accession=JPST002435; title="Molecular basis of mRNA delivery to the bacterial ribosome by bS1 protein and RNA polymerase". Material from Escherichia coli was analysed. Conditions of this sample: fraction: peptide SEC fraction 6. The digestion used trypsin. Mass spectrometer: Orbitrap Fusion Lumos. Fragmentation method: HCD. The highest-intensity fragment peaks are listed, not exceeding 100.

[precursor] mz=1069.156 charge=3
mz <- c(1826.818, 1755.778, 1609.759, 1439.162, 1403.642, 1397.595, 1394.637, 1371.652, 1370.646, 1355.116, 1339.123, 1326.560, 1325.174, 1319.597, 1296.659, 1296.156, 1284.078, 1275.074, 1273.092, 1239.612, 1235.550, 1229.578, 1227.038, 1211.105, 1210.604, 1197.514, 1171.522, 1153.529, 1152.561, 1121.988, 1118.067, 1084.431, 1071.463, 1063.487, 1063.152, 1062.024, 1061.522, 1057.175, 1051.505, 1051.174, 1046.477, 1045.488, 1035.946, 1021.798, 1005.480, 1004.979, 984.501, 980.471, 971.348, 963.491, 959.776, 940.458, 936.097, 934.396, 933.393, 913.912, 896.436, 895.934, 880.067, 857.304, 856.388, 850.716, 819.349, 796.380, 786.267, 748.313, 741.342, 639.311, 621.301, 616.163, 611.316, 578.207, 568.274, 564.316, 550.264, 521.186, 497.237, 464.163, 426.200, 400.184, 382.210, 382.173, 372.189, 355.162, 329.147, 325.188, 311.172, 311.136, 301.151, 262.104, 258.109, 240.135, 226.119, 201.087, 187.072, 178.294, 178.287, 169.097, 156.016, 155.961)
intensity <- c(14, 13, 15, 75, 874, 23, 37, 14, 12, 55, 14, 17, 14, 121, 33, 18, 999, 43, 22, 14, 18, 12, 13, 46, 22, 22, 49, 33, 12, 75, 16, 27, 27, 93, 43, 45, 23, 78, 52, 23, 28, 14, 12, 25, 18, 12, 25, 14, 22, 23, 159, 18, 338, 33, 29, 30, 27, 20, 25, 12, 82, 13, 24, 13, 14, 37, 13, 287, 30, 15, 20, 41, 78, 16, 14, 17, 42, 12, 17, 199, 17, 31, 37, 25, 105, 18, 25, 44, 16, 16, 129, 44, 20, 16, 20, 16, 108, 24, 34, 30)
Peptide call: AAGEAPAAPQVTAEDASASLAELLNAGLGGSDNE with a calcium ion in place of two protons (+37.947 Da) (unlocalised)
Confidence in the match: highly likely
Measured neutral mass: 3204.446 Da
Identified fragments:
- int. APA, 240.135
- int. AGE, 258.109
- y2, 262.104
- a4, 301.151
- b4-H2O, 311.136
- int. APAA, 311.172
- int. PQV, 325.188
- b4, 329.147
- int. GEAP, 355.162
- a5, 372.189
- b5-H2O, 382.173
- b5, 400.184
- y4, 464.163
- b6, 497.237
- y5, 521.186
- b7-H2O, 550.264
- int. PAAPQV, 564.316
- b7, 568.274
- y6, 578.207
- a8, 611.316
- b8-H2O, 621.301
- b8, 639.311
- y8, 748.313
- y9, 819.349
- y10, 933.393
- y10+i, 934.396
- b11, 963.491
- y32³⁺, 1021.798
- y11, 1046.477
- precursor-H2O³⁺, 1063.152
- precursor-NH3³⁺, 1063.487
- y13, 1326.560
- y14, 1397.595
- y18, 1755.778
- y19, 1826.818